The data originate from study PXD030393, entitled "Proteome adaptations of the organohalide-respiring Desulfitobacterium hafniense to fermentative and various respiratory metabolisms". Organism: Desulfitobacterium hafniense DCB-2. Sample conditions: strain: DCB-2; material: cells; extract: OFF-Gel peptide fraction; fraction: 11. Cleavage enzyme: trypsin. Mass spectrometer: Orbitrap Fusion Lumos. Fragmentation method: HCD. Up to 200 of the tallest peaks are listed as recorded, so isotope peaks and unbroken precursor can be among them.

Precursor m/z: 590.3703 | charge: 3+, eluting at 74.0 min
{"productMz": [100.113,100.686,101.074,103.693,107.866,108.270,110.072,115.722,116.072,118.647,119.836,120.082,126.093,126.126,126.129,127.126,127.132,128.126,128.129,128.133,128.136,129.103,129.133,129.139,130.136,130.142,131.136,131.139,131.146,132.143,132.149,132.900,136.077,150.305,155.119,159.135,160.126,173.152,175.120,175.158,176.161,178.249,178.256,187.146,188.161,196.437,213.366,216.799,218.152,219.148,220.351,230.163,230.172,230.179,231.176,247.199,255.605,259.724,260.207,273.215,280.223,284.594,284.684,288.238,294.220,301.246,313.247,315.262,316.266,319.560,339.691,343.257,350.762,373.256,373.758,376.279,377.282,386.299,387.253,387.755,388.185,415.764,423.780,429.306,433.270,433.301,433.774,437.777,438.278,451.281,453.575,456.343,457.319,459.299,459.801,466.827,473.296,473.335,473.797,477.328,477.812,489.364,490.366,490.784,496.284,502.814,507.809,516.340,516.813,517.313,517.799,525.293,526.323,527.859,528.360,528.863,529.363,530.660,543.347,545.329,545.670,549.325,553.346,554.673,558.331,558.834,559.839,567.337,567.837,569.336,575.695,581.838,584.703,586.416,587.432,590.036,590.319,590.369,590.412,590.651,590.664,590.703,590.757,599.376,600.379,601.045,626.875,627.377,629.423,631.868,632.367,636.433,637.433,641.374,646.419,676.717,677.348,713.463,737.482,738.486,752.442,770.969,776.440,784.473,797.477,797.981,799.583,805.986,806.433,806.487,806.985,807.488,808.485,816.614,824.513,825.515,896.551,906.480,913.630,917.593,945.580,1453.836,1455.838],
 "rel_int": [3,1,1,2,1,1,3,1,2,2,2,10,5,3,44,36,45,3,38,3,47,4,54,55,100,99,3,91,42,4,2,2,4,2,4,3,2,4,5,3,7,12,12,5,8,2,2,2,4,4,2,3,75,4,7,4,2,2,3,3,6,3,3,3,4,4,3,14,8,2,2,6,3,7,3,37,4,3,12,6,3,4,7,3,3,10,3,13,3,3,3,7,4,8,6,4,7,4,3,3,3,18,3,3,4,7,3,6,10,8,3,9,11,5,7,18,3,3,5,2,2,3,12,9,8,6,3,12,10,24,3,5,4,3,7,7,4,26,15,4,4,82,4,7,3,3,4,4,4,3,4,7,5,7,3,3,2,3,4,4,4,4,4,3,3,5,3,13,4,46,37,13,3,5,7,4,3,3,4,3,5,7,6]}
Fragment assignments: 376.279 is y1; 489.364 is y2; 636.433 is y3; 737.482 is y4; 824.513 is y5; 587.432 is b1; 294.220 is b1(2+); 387.253 is b3(2+); 437.777 is b4(2+); 945.580 is b5; 473.296 is b5(2+); 516.813 is b6(2+); 567.337 is b7(2+); 507.809 is b6-18(2+); 558.331 is b7-18(2+); 631.868 is b8-18(2+); 917.593 is a5; 590.369 is precursor(3+); 120.082 is immonium F; 230.172 is cleaved tag; 126.126 is reporter; 126.129 is reporter; 127.126 is reporter; 127.132 is reporter; 128.126 is reporter; 128.129 is reporter; 128.133 is reporter; 128.136 is reporter; 129.133 is reporter; 129.139 is reporter; 130.136 is reporter; 130.142 is reporter; 131.136 is reporter; 131.139 is reporter; 131.146 is reporter; 132.143 is reporter iso1; 132.149 is reporter iso1; 231.176 is cleaved tag iso1; 377.282 is y1 iso1; 387.755 is b3(2+) iso1; 438.278 is b4(2+) iso1; 473.797 is b5(2+) iso1; 490.366 is y2 iso1; 517.313 is b6(2+) iso1; 558.834 is b7-18(2+) iso1; 567.837 is b7(2+) iso1; 632.367 is b8-18(2+) iso1; 637.433 is y3 iso1; 825.515 is y5 iso1
Sequence: [TMT6plex]-K[TMT6plex]GETASTFLK[TMT6plex]
Match probability: 99%
Molecular formula: C72[13C]12H140N15[15N]3O22; Monoisotopic mass: 1768.0703 Da; Precursor mass error: +10.6 ppm; Intensity explained: 56%; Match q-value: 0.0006; From protein: 3-chloro-4-hydroxyphenylacetate reductive dehalogenase (cprA, P81594); Precursor neutral mass: 1768.089 Da; Order not shown by the fragments: G2-E3